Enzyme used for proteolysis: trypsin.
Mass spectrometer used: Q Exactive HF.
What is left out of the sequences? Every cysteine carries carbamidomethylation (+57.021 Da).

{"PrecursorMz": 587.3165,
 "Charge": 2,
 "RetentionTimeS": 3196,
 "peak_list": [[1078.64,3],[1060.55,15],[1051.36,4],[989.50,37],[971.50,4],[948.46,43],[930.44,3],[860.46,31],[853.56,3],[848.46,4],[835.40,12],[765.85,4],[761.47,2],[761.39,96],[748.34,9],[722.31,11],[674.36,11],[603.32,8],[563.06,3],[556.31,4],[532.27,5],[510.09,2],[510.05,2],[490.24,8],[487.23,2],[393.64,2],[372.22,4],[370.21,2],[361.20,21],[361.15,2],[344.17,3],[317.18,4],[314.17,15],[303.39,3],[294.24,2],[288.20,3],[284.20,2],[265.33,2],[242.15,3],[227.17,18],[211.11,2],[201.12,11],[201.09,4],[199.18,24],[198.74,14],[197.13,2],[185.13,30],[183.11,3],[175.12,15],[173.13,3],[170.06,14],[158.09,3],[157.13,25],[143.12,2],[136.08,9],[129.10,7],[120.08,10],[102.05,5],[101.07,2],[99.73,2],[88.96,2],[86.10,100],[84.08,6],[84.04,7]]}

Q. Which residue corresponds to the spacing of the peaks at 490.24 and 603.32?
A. It works out to 113.08, which fits leucine or isoleucine (L/I) (residue mass 113.08).

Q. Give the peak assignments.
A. [(175.12, "y1"), (361.20, "y2"), (490.24, "y3"), (603.32, "y4"), (674.36, "y5"), (761.39, "y6"), (860.46, "y7"), (989.50, "y8"), (1060.55, "y9"), (185.13, "b2"), (314.17, "b3"), (158.09, "y1-17"), (344.17, "y2-17"), (971.50, "y8-18"), (157.13, "a2"), (201.09, "int(AE)"), (84.04, "imm. E-18"), (86.10, "imm. L/I"), (102.05, "imm. E")]

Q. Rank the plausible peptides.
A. {"LAEVSAIEWR": "99%"}